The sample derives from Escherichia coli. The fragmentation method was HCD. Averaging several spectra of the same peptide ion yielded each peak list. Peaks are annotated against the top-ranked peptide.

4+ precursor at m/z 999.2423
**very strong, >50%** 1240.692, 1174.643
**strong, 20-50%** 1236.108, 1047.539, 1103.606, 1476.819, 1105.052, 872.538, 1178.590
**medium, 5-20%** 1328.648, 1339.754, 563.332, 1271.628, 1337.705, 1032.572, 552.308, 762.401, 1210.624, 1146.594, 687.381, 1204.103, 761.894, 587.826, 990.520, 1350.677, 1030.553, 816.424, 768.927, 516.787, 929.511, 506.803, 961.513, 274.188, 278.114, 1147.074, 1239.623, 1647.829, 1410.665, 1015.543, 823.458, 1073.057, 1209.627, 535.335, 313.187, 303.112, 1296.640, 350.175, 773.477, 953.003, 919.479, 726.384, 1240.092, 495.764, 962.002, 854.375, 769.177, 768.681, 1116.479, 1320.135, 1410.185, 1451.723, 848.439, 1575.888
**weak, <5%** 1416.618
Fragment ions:
mz,ion
303.112,internal C(cam)AA
313.187,b3
516.787,b9++
535.335,a5
552.308,b10++
563.332,b5
587.826,b11++
687.381,y6
773.477,b7
816.424,y7
872.538,b8
929.511,y8
953.003,y17-NH3++
961.513,y17++
962.002,y17++ 13C
1015.543,b9-NH3
1030.553,y9
1032.572,b9
1047.539,y19++
1073.057,y20-CH4SO++
1103.606,b10
1105.052,y20++
1146.594,y21-CH4SO++
1174.643,b11
1178.590,y21++
1204.103,y22-CH4SO++
1236.108,y22++
1239.623,y23-CH4SO++
1240.692,y11
1271.628,y23++
1320.135,y24-H2O++
1337.705,b12
1339.754,y12
1410.665,y25++
1476.819,y13
1575.888,y14
Suggested sequence: AIQLHPLVC(cam)AAYN(deam)ADFDGDQM(ox)AVHVPLTLEAQLEAR
Reliability: 0.99
Alternative assignments: nothing close
Mods: carbamidomethylation on C9, deamidation on N13 and oxidation on M21; Monoisotopic mass: 3992.9401 Da; From protein: DNA-directed RNA polymerase subunit beta' (rpoC, P0A8T7)